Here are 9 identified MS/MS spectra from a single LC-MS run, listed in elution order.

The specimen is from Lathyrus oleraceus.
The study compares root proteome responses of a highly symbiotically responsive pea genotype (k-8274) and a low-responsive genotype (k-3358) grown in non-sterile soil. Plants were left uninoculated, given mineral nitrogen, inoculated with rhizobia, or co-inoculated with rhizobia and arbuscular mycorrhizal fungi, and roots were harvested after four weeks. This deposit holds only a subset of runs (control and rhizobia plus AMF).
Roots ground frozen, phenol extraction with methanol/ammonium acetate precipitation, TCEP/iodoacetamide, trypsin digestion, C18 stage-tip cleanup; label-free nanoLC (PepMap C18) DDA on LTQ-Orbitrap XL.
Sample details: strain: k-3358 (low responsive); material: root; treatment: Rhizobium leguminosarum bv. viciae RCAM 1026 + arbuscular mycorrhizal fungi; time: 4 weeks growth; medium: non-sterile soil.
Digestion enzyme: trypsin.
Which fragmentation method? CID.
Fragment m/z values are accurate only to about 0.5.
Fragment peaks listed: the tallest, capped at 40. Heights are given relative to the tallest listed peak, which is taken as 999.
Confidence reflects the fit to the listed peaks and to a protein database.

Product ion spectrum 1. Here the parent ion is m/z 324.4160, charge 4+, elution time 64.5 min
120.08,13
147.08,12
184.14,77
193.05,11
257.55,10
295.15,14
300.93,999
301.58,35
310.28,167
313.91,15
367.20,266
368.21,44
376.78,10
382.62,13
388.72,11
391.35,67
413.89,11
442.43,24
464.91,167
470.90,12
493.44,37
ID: IEKHESGFGYK (90%)
Fragment matches: 310.28 y2; 367.20 y3; 184.14 y3^2+; 391.35 b7^2+; 464.91 b8^2+; 493.44 b9^2+; 368.21 y3 M+1

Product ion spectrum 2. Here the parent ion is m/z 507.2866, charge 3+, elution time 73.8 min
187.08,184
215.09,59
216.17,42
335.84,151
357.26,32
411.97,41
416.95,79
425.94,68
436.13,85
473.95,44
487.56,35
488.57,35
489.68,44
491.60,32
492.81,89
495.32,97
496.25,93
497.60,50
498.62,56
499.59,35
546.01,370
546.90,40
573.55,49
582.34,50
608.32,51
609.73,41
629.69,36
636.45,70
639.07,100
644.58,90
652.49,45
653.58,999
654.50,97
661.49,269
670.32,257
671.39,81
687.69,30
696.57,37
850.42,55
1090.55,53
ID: TISKPVSHPSELPK (99%)
Fragment matches: 670.32 y6; 335.84 y6^2+; 1090.55 y10; 546.01 y10^2+; 609.73 y11^2+; 653.58 y12^2+; 436.13 y12^3+; 215.09 b2; 850.42 b8; 425.94 b8^2+; 582.34 b11^2+; 639.07 b12^2+; 644.58 y12-H2O^2+; 608.32 b6-H2O; 187.08 a2; 671.39 y6 M+1

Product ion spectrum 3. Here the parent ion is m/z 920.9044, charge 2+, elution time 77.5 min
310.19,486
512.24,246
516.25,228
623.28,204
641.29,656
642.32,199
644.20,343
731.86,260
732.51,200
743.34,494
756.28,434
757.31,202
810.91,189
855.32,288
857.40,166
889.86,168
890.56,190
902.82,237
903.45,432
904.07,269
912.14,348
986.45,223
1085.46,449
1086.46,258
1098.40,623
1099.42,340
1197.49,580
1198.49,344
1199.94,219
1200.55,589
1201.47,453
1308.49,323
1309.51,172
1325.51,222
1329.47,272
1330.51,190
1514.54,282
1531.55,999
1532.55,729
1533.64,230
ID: YGGTHQVNEVDESDYK (99%)
Fragment matches: 310.19 y2; 512.24 y4; 641.29 y5; 756.28 y6; 855.32 y7; 1098.40 y9; 1197.49 y10; 1325.51 y11; 731.86 y12^2+; 810.91 y14^2+; 516.25 b5; 644.20 b6; 743.34 b7; 857.40 b8; 986.45 b9; 1085.46 b10; 1200.55 b11; 1329.47 b12; 1531.55 b14; 623.28 y5-H2O; 1308.49 y11-NH3; 1514.54 b14-NH3; 912.14 precursor-H2O^2+; 642.32 y5 M+1; 757.31 y6 M+1; 1086.46 b10 M+1; 1099.42 y9 M+1; 1198.49 y10 M+1; 1201.47 b11 M+1; 1309.51 y11-NH3 M+1; 1330.51 b12 M+1; 1532.55 b14 M+1

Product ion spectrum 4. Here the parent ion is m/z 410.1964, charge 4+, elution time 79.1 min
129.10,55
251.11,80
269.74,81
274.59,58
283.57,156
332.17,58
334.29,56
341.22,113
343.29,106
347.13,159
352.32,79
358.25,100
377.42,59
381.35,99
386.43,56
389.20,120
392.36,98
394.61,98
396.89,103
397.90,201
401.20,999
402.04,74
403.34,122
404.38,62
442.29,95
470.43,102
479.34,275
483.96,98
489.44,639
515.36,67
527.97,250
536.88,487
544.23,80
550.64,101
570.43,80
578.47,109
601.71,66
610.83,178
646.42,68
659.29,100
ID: LHEGEDWHDTATVK (98%)
Fragment matches: 347.13 y3; 386.43 y7^2+; 479.34 y8^2+; 536.88 y9^2+; 251.11 b2; 283.57 b5^2+; 341.22 b6^2+; 610.83 b10^2+; 646.42 b11^2+; 129.10 y1-H2O; 470.43 y8-H2O^2+; 401.20 y10^3+ or y4-NH3

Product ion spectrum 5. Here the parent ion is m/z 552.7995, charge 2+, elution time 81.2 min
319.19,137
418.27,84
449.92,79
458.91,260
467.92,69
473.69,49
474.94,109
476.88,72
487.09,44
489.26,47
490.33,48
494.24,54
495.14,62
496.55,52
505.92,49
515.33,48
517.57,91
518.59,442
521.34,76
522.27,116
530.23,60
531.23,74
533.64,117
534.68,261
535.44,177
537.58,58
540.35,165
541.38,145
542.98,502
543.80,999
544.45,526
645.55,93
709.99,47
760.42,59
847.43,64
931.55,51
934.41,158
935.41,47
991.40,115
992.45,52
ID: IGSSDNIVTAK (99%)
Fragment matches: 319.19 y3; 418.27 y4; 531.23 y5; 645.55 y6; 760.42 y7; 847.43 y8; 934.41 y9; 467.92 y9^2+; 991.40 y10; 458.91 y9-H2O^2+; 543.80 precursor-H2O^2+; 935.41 y9 M+1; 992.45 y10 M+1

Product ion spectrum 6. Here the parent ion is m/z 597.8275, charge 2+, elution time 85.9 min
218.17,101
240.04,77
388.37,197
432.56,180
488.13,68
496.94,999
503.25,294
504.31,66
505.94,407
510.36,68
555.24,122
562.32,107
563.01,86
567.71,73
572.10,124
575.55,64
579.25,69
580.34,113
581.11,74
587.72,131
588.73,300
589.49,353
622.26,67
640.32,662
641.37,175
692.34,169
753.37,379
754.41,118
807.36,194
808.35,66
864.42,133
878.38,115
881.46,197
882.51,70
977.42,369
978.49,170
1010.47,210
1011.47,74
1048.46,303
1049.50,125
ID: ALEQLHDAVAK (99%)
Fragment matches: 218.17 y2; 388.37 y4; 503.25 y5; 640.32 y6; 753.37 y7; 881.46 y8; 1010.47 y9; 505.94 y9^2+; 562.32 y10^2+; 555.24 b5; 692.34 b6; 807.36 b7; 878.38 b8; 977.42 b9; 1048.46 b10; 622.26 y6-H2O; 864.42 y8-NH3; 496.94 y9-H2O^2+; 588.73 precursor-H2O^2+; 504.31 y5 M+1; 641.37 y6 M+1; 754.41 y7 M+1; 808.35 b7 M+1; 882.51 y8 M+1; 978.49 b9 M+1; 1011.47 y9 M+1; 1049.50 b10 M+1

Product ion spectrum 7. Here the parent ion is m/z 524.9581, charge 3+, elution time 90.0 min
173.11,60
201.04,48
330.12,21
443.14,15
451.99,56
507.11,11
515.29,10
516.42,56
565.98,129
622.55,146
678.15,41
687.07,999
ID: SIEIVEGNGGAGTIKK (90%)
Fragment matches: 451.99 y10^2+; 516.42 y11^2+; 565.98 y12^2+; 622.55 y13^2+; 687.07 y14^2+; 201.04 b2; 330.12 b3; 443.14 b4; 173.11 a2

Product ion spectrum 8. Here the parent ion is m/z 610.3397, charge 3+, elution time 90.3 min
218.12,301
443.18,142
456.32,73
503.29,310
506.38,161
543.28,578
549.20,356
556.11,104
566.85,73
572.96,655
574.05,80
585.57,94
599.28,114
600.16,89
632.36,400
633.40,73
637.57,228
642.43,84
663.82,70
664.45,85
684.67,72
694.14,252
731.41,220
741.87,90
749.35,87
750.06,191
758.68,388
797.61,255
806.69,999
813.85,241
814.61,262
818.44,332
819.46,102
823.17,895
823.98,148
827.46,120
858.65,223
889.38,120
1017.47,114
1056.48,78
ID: LAEEIKKGAASVEGVEAK (99%)
Fragment matches: 218.12 y2; 503.29 y5; 632.36 y6; 731.41 y7; 818.44 y8; 889.38 y9; 1017.47 y11; 637.57 y13^2+; 694.14 y14^2+; 758.68 y15^2+; 823.17 y16^2+; 549.20 y16^3+; 858.65 y17^2+; 572.96 y17^3+; 443.18 b4; 506.38 b10^2+; 599.28 b12^2+; 663.82 b13^2+; 741.87 b15^2+; 806.69 b16^2+; 797.61 b16-H2O^2+; 633.40 y6 M+1; 819.46 y8 M+1

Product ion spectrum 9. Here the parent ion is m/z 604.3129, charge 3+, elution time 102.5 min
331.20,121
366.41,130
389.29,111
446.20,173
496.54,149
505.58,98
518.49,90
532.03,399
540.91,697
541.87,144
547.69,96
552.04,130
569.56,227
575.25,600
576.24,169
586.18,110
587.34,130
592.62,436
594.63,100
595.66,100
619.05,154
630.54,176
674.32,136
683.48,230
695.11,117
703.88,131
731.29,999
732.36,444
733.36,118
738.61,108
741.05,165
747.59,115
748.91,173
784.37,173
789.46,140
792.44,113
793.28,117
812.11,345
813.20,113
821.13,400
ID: GLFSFLKDTAGVEDSPK (99%)
Fragment matches: 331.20 y3; 446.20 y4; 575.25 y5; 674.32 y6; 731.29 y7; 366.41 y7^2+; 630.54 y12^2+; 703.88 y13^2+; 747.59 y14^2+; 821.13 y15^2+; 540.91 b10^2+; 569.56 b11^2+; 619.05 b12^2+; 683.48 b13^2+; 741.05 b14^2+; 784.37 b15^2+ or y8-H2O; 576.24 y5 M+1; 732.36 y7 M+1